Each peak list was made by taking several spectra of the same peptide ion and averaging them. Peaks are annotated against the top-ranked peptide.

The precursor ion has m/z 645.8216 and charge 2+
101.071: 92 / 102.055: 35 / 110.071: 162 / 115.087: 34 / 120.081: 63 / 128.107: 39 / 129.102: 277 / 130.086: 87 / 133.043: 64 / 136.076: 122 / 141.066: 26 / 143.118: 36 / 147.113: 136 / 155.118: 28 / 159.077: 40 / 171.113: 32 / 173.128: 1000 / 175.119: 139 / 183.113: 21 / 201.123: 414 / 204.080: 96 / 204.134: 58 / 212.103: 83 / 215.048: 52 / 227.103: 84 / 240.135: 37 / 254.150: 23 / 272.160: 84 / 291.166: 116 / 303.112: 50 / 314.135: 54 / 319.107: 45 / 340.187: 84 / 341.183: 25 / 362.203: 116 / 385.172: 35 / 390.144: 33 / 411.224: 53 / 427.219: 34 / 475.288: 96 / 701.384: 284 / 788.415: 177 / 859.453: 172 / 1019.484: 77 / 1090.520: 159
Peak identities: 147.113 y1, 204.134 y2, 291.166 y3, 362.203 y4, 475.288 y5, 701.384 y7, 788.415 y8, 859.453 y9, 1019.484 y10, 1090.520 y11, 201.123 b2, 272.160 b3, 129.102 y1-H2O, 130.086 y1-NH3, 183.113 b2-H2O, 254.150 b3-H2O, 173.128 a2, 141.066 AS-H2O internal, 143.118 VA-CO internal, 159.077 AS internal, 171.113 VA internal, 227.103 PE internal, 303.112 AC[+57.0215]A internal, 314.135 SPE internal, 319.107 C[+57.0215]AS internal, 340.187 PEL internal, 385.172 ASPE internal, 390.144 AC[+57.0215]AS internal, 411.224 PELA internal, 427.219 SPEL internal, 102.055 imm E, 133.043 imm C(cam)
Best candidate: TVAC[+57.0215]ASPELASGK [0.99]
Mods: carbamidomethylation on C4
Monoisotopic mass: 1289.6286 Da
Bonds covered: 10 of 12
Taxon: Escherichia coli

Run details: This sample is of Escherichia coli origin. Fragmentation method: HCD.